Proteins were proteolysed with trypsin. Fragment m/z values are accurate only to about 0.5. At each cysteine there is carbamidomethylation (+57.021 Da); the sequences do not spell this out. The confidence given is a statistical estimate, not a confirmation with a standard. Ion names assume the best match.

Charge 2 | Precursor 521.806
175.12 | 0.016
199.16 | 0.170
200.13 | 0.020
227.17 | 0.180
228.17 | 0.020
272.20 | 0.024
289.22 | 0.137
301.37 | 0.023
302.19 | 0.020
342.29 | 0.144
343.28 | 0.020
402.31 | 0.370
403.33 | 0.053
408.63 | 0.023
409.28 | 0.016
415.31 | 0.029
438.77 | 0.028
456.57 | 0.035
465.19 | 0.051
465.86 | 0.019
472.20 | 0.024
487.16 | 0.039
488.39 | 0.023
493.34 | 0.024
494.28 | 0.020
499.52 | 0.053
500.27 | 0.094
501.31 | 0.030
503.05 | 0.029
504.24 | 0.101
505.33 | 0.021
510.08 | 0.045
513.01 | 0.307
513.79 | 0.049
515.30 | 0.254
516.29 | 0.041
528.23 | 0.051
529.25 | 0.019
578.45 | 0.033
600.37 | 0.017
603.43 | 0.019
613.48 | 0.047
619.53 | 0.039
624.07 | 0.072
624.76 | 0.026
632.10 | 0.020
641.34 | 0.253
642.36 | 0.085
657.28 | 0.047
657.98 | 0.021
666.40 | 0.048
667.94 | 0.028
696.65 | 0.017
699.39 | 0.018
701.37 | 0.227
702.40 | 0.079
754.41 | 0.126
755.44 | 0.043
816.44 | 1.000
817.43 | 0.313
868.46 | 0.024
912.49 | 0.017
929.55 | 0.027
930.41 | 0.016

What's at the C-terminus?
It is arginine (R).

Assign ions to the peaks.
175.12 is y1 +R; 289.22 is y2 +N; 402.31 is y3 +I; 515.30 is y4 +L; 701.37 is y5 +W; 816.44 is y6 +D; 929.55 is y7 +L; 227.17 is b2 +LL; 342.29 is b3 +D; 528.23 is b4 +W; 641.34 is b5 +L; 754.41 is b6 +I; 868.46 is b7 +N; 272.20 is y2-17; 199.16 is a2; 500.27 is a4; 513.01 is precursor-18^2; 403.33 is y3 M+1; 516.29 is y4 M+1; 529.25 is b4 M+1; 642.36 is b5 M+1; 702.40 is y5 M+1; 755.44 is b6 M+1; 817.43 is y6 M+1; 930.41 is y7 M+1

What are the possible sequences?
1. LLDWLINR, firm, 99%

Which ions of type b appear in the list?
b2, b3, b4, b5, b6 and b7.